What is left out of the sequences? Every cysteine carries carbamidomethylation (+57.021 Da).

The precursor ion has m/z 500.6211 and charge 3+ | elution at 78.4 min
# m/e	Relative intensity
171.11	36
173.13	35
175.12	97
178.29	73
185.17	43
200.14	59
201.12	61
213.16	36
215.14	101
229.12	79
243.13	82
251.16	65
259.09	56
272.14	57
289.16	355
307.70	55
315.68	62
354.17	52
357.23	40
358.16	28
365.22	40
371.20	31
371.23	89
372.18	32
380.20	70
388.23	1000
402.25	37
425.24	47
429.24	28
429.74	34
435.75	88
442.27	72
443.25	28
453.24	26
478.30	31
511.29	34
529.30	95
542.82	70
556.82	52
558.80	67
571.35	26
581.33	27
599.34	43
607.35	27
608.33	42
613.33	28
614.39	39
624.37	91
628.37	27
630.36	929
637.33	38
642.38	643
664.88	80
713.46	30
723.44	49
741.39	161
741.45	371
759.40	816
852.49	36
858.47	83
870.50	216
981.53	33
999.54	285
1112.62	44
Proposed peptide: no peptide assigned

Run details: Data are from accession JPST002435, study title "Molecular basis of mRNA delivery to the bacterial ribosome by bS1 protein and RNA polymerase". The sample comes from Escherichia coli. Recorded for this sample: fraction: peptide SEC fraction 10. Digestion: trypsin. The peptide ions were fragmented by HCD; the mass spectrometer was Orbitrap Fusion Lumos.